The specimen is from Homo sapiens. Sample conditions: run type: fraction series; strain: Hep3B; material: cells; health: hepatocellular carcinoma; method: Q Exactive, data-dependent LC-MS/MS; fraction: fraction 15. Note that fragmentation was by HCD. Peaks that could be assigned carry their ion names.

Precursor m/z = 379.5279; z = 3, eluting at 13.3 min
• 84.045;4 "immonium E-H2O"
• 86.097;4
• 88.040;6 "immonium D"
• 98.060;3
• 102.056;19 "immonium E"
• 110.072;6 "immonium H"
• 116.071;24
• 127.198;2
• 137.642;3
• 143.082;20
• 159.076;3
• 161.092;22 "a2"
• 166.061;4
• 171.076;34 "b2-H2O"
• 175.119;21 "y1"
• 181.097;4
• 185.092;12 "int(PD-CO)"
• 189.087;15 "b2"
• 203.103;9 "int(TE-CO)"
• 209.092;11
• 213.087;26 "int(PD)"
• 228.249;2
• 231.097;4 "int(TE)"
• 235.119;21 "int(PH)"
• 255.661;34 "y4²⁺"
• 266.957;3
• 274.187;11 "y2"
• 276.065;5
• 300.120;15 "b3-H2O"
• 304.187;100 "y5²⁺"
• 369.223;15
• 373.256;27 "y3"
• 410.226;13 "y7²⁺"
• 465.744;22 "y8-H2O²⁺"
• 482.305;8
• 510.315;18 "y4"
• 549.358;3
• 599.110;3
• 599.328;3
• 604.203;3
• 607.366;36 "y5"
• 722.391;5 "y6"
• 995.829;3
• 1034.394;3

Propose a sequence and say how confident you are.
STEPDPHVVR (0.99)

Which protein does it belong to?
Heterogeneous nuclear ribonucleoprotein U-like protein 1 (HNRNPUL1, Q9BUJ2), residues 274 to 283.

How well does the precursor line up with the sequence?
That is an error of -0.3 ppm, since the calculated m/z is 379.5280.

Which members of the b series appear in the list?
b2.

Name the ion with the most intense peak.
m/z 304.187 is assigned as y5²⁺, that is, the last 5 residues (PHVVR), charge 2+.